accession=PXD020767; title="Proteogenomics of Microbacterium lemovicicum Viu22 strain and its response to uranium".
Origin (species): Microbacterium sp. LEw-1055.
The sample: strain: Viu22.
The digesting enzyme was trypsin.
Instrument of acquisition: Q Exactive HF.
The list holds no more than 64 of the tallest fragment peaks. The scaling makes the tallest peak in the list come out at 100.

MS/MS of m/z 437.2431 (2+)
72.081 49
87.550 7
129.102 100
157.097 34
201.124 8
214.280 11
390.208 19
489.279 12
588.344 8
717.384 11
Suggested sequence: GVEVVTNR
Confidence in the match: almost certain, 99%
PTMs: none | Elemental formula: C36H64N12O13 | Monoisotopic mass: 872.4716 Da | Precursor error: +0.1 ppm | Share of listed intensity explained: 93% | Bonds covered: 4 of 7 | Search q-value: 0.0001 | Precursor neutral mass: 872.472 Da | Residues whose order the peaks leave open: G1-V2, T6-R8
Fragment assignments: 390.208 [y3], 489.279 [y4], 588.344 [y5], 717.384 [y6], 157.097 [b2], 129.102 [a2], 201.124 [VT internal], 72.081 [imm V]